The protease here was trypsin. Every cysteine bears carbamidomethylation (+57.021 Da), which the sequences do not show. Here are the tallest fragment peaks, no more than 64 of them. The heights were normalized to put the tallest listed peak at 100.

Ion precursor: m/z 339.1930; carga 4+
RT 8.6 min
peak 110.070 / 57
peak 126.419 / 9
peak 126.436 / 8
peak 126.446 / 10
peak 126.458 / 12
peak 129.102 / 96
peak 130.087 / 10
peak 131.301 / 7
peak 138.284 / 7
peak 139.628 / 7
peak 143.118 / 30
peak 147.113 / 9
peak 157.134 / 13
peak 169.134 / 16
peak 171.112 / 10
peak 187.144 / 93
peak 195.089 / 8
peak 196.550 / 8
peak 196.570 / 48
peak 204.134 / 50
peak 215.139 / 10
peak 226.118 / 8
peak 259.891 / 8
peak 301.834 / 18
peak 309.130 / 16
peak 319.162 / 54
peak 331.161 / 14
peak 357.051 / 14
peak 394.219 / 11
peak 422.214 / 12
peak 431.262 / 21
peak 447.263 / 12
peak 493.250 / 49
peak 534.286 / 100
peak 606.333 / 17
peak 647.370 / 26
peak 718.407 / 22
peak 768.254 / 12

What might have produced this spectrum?
1) TLNHGIALSKDGK, confident

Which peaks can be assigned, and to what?
110.070,imm. H
129.102,y1-H2O
130.087,y1-NH3
143.118,internal GI-CO
147.113,y1
171.112,internal GI
187.144,a2
195.089,internal HG
204.134,y2
215.139,b2
309.130,internal NHG
319.162,y3
331.161,internal SKD
422.214,internal LNHG
447.263,y4
534.286,y5
647.370,y6
718.407,y7